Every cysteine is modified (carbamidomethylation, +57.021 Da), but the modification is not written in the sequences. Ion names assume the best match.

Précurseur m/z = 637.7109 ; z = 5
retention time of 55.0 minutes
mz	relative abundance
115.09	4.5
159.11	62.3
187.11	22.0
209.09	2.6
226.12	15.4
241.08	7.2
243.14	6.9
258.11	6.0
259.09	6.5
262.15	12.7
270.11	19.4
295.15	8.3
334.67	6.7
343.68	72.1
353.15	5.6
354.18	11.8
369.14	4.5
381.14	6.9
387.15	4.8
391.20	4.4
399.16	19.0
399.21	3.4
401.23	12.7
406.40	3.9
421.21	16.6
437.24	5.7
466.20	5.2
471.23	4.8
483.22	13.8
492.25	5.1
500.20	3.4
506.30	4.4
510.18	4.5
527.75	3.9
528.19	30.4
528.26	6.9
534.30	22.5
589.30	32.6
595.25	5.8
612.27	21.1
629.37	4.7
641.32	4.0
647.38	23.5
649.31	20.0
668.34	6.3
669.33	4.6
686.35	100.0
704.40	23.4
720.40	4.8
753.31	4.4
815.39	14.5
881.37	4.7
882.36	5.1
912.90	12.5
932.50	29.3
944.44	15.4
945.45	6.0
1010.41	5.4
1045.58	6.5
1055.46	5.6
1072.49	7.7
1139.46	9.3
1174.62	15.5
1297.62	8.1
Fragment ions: {"159.11": "a2", "187.11": "b2", "226.12": "int(PQ)", "241.08": "int(EE-H2O)", "243.14": "int(EL)", "258.11": "int(QE)", "259.09": "int(EE)", "262.15": "y2", "270.11": "int(PGD)", "295.15": "y5²⁺", "334.67": "y6-H2O²⁺", "343.68": "y6²⁺", "354.18": "int(PQQ)", "369.14": "int(QEE-H2O)", "387.15": "int(QEE)", "391.20": "y3", "399.16": "int(EPGD)", "399.21": "int(IGPM)", "421.21": "int(PPPE)", "437.24": "int(PPEL)", "471.23": "int(PMLE)", "483.22": "int(EPQQ)", "492.25": "y4", "527.75": "y9-H2O²⁺", "534.30": "int(PPPEL)", "589.30": "y5", "612.27": "int(PQQEE)", "647.38": "int(PPPELI)", "649.31": "y11²⁺", "668.34": "y6-H2O", "669.33": "y6-NH3", "686.35": "y6", "720.40": "b7", "815.39": "y7", "912.90": "y16²⁺", "944.44": "y8", "1055.46": "y9-NH3", "1072.49": "y9", "1297.62": "y11"}
Assignment: SVPPPELIGPMLEPGDEEPQQEEPPTESR
Reliability: good, 90%
Monoisotopic mass: 3183.4918 Da
Share of listed intensity explained: 75%
Protein: X antigen family member 3 (XAGE3, Q8WTP9)
Position in protein: 16-44
Measured neutral mass: 3183.518 Da

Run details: The sample was obtained from Homo sapiens. Digested with trypsin. Acquired with HCD fragmentation.